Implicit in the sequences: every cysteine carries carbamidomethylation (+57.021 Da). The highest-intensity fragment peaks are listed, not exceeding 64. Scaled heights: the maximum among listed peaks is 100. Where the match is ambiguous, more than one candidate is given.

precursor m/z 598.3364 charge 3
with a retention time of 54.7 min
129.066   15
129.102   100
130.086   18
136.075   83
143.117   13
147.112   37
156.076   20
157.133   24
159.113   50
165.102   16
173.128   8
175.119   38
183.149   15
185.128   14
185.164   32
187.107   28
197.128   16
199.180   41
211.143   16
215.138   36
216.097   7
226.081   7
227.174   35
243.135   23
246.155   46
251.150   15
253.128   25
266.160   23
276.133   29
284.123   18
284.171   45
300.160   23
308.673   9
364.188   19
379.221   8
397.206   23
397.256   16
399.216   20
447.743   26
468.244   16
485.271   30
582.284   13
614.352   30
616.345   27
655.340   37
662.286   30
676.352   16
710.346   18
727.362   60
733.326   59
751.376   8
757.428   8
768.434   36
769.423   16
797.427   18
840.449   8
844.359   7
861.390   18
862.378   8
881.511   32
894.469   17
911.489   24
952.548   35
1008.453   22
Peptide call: KLDAGNQLALIEELHK at M+1
Assignment confidence: 90%
Modified residues: none
Chemical formula: C79H134N22O25
Share of listed intensity explained: 40%
Backbone bonds with an ion: 10 of 15
Protein match: Stalled ribosome sensor GCN1 (GCN1, Q92616)
Residues: 2222-2237
Species: Homo sapiens
Measured neutral mass: 1791.987 Da (M+1 peak)
Peak labels: y1-18 (129.102); y1-17 (130.086); y1 (147.112); b5^2+ (243.135); y2-18 (266.160); y2 (284.171); b6^2+ (300.160); b7^2+ (364.188); y3 (397.256); b9-17^2+ (447.743); b5-17 (468.244); b5 (485.271); b6-17 (582.284); y5 (655.340); b7-17 (710.346); b7 (727.362); y6 (768.434); b8 (840.449); y7 (881.511); b9-17 (894.469); b9 (911.489); y8 (952.548)

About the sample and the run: The sample material stems from Homo sapiens. The proteins had been digested by trypsin. Acquired with HCD fragmentation.